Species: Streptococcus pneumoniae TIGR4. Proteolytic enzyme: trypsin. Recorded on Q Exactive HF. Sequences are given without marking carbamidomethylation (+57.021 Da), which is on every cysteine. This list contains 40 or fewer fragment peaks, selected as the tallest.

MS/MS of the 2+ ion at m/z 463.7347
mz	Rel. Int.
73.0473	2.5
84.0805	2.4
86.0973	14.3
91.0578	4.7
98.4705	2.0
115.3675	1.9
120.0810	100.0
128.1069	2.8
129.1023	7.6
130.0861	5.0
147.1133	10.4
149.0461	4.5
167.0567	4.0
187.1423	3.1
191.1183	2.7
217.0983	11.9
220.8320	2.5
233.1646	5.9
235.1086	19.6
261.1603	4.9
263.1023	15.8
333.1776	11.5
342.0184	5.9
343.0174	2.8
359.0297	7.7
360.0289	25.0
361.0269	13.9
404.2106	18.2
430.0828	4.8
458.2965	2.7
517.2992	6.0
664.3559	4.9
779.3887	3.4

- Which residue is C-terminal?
  K, that is, lysine.

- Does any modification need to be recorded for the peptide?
  The answer is no.

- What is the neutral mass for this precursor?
  925.455 Da, which is the difference m/z − 1.00728 multiplied by 2.

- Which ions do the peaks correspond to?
  84.0805  imm. K-NH3
86.0973  imm. L/I
120.0810  imm. F
129.1023  y1-H2O
130.0861  y1-NH3
147.1133  y1
233.1646  internal-FI-CO
235.1086  a2
261.1603  internal-FI
263.1023  b2
333.1776  y3
404.2106  y4
517.2992  y5
664.3559  y6
779.3887  y7

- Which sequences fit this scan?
  FDFIAGEK (almost certain)

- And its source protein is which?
  GTP-binding protein (SP_1749, A0A0H2UR97), residues 268 to 275.

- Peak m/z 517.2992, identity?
  At m/z 517.2992: y5, corresponding to the last 5 residues (IAGEK), charge 1+.

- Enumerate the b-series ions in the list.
  b2.

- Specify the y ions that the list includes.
  y1, y3, y4, y5, y6 and y7.